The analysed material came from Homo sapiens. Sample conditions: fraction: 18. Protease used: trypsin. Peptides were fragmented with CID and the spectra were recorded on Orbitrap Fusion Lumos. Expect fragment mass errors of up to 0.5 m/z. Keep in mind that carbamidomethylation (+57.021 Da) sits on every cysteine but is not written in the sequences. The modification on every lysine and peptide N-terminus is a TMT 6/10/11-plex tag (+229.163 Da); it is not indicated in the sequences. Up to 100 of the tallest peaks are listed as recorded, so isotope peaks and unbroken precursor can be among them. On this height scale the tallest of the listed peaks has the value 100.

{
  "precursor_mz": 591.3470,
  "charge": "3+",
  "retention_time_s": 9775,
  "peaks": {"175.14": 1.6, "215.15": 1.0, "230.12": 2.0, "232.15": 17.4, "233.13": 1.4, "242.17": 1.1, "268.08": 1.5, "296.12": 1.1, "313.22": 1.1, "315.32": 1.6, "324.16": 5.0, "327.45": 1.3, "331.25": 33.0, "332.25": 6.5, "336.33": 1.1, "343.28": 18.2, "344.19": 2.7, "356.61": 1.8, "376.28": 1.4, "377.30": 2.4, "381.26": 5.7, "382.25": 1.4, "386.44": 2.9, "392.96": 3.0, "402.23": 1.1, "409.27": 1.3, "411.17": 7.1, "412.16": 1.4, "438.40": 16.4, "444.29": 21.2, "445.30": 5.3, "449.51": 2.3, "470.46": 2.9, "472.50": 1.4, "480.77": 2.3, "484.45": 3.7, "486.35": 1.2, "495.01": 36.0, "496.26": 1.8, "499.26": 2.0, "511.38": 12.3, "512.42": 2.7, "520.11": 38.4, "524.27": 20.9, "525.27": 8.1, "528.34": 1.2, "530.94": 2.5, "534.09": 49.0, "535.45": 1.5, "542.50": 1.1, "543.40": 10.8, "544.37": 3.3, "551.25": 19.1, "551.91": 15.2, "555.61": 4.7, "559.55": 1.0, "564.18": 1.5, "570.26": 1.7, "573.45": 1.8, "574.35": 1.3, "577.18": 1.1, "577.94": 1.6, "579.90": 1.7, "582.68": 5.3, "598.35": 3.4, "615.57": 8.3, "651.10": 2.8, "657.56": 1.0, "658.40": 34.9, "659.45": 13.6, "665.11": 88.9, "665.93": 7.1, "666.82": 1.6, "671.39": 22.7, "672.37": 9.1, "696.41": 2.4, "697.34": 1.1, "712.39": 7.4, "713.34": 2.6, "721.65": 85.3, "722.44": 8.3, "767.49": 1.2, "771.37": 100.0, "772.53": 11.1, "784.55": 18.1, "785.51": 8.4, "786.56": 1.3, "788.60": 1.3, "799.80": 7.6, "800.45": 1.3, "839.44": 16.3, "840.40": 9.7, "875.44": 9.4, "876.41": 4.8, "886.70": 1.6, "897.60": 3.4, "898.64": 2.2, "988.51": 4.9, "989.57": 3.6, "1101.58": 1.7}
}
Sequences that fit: {"GDPVNYILQVLVGR": "90%"}
Calculated monoisotopic mass: 1771.0195 Da | Error: -0.2 ppm | Cleavages seen: 10 of 13 | Source protein: Fibronectin type III domain-containing protein 3B (FNDC3B, Q53EP0) | Precursor neutral mass: 1771.019 Da | Stretches of unproven order: G1-P3, G13-R14
What each peak is: 232.15 y2, 331.25 y3, 444.29 y4, 543.40 y5, 671.39 y6, 784.55 y7, 392.96 y7(2+), 897.60 y8, 449.51 y8(2+), 530.94 y9(2+), 499.26 b3, 598.35 b4, 712.39 b5, 875.44 b6, 438.40 b6(2+), 988.51 b7, 495.01 b7(2+), 551.25 b8(2+), 615.57 b9(2+), 665.11 b10(2+), 721.65 b11(2+), 771.37 b12(2+), 445.30 y4 isotope, 544.37 y5 isotope, 672.37 y6 isotope, 713.34 b5 isotope, 785.51 y7 isotope, 876.41 b6 isotope, 898.64 y8 isotope, 989.57 b7 isotope